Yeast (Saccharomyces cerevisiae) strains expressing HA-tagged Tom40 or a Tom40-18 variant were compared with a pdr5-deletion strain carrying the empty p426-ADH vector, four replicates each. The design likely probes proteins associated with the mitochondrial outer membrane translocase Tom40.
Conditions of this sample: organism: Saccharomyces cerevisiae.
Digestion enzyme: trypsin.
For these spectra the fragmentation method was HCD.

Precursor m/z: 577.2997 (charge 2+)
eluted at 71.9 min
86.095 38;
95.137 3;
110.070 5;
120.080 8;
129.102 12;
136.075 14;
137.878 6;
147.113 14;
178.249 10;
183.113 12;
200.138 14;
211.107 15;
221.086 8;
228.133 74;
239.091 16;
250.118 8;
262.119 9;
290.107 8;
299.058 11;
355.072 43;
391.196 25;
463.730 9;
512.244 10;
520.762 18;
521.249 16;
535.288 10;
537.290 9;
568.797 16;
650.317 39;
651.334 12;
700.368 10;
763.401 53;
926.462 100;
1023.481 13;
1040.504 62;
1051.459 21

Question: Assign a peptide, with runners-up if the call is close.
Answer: INYLDEMKK (confidence 99%)

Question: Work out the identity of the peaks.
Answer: y1 147.113; y4 535.288; y5 650.317; y6 763.401; y7 926.462; y7++ 463.730; y8 1040.504; y8++ 520.762; b2 228.133; b3 391.196; y1-H2O 129.102; y8-NH3 1023.481; y8-NH3++ 512.244; b2-NH3 211.107; a2 200.138; L/I immonium 86.095; Y immonium 136.075

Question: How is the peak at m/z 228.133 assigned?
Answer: The peak at m/z 228.133 is assigned to b2, which represents the first 2 residues (IN), charge 1+.

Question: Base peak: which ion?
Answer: mz=926.462; ion=y7; description=the last 7 residues (YLDEMKK), charge 1+